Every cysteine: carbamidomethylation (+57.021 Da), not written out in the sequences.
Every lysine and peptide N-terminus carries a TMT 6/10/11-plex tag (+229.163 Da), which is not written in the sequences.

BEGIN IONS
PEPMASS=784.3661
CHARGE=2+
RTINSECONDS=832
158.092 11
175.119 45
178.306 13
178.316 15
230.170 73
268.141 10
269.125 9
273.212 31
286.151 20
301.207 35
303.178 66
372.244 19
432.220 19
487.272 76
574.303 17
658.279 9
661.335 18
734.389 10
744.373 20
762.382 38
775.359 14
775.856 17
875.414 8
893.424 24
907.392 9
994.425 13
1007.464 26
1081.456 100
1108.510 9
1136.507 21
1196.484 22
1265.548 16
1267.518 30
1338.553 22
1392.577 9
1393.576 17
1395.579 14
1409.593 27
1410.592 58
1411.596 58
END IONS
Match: AADSSTMNEEQR
Estimated probability: 99%
Mods: only the fixed ones
Formula: C58[13C]4H103N18[15N]O26S
Precursor error: +1.9 ppm
Bond coverage: 11 of 11
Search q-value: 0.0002
Precursor neutral mass: 1566.718 Da
Annotated peaks: 175.119 [y1 +R], 303.178 [y2 +Q], 432.220 [y3 +E], 907.392 [y7], 994.425 [y8 +S], 1081.456 [y9 +S], 1196.484 [y10 +D], 1267.518 [y11 +A], 301.207 [b1 +A], 372.244 [b2 +A], 487.272 [b3 +D], 574.303 [b4 +S], 661.335 [b5 +S], 762.382 [b6 +T], 893.424 [b7 +M], 1007.464 [b8 +N], 1136.507 [b9 +E], 1265.548 [b10 +E], 158.092 [y1-NH3], 286.151 [y2-NH3], 658.279 [y5-NH3], 744.373 [b6-H2O], 875.414 [b7-H2O], 273.212 [a1], 734.389 [a6], 1108.510 [a9], 775.359 [precursor-H2O²⁺], 775.856 [precursor-NH3²⁺], 230.170 [intact tag]

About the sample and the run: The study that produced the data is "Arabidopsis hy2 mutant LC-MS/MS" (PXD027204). Sample: Arabidopsis thaliana. Conditions of this sample: strain: Col-4; material: seedlings; genotype: wild type; medium: half-strength Murashige and Skoog, 1% sucrose, agar; fraction: 5. Peptides were produced with trypsin as the protease. The fragmentation method was HCD, and the measurements were made on Orbitrap Fusion Lumos.